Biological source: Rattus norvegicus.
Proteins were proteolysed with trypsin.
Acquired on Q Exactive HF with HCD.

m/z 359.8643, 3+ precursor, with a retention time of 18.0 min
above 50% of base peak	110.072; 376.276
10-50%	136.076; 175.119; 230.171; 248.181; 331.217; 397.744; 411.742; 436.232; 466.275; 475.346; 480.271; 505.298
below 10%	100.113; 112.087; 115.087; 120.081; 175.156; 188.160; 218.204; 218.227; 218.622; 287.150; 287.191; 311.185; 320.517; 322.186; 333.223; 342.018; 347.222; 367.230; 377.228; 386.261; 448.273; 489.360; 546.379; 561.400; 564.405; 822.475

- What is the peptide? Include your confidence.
  [TMT6plex]-FAGHNFR
Conf.: 98%

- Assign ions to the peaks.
  110.072 is H immonium; 230.171 is whole tag; 505.298 is b3; 175.119 is y1; 436.232 is y3; 120.081 is F immonium; 448.273 is b2; 322.186 is y2; 287.150 is y4 2+; 218.622 is y3 2+; 112.087 is R-NH3 immonium

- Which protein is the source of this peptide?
  Gamma-enolase (Eno2, P07323), residues 423 to 429.

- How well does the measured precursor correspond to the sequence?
  Taking 359.8646 as the calculated m/z, the error equals -0.7 ppm.

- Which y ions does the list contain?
  y1, y2, y3 and y4.

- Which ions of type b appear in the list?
  b2 and b3.